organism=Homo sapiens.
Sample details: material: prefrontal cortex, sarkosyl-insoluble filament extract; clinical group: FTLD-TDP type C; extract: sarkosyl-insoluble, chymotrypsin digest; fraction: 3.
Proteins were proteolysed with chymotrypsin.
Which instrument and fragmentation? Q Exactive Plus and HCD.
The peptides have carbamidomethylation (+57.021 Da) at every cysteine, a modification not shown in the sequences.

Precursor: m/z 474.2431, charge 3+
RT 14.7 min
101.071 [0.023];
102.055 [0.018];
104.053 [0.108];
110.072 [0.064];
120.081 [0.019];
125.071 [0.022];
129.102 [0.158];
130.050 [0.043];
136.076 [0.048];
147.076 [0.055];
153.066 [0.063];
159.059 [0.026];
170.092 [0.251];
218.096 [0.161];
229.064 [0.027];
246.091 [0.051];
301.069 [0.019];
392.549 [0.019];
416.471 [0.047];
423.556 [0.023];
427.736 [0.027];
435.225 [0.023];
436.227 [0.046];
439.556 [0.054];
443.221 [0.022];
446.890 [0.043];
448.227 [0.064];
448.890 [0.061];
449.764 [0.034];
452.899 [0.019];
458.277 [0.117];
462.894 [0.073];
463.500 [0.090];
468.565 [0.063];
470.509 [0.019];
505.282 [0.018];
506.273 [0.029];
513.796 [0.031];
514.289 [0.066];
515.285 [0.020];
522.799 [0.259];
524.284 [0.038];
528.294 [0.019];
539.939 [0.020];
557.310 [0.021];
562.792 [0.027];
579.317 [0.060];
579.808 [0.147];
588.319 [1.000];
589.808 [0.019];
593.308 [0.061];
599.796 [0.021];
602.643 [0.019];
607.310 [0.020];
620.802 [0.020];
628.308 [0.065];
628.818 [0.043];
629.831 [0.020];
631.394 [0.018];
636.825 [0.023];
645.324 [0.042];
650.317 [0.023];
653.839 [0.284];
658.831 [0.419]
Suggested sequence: NMMEQRKRVTQ - 99%
Formula: C56H101N21O18S2; Calculated mass: 1419.7075 Da; Matched intensity: 56%; Cleavages seen: 6 of 10; Protein: Gamma-adducin (ADD3, Q9UEY8); Taxon: Homo sapiens; Neutral mass: 1419.707 Da; Residues whose order the peaks leave open: Q5-R6, K7-T10
Annotated peaks:
Q immonium: 101.071
E immonium: 102.055
M immonium: 104.053
y1-NH3: 130.050
y1: 147.076
a2: 218.096
b2-NH3: 229.064
b2: 246.091
y9+++: 392.549
y10+++: 436.227
y7-NH3++: 449.764
y7++: 458.277
parent-NH3+++: 468.565
y8-H2O++: 513.796
y8-NH3++: 514.289
y8++: 522.799
y9-H2O++: 579.317
y9-NH3++: 579.808
y9++: 588.319
b10-H2O++: 628.818
y5: 631.394
y10-NH3++: 645.324
y10++: 653.839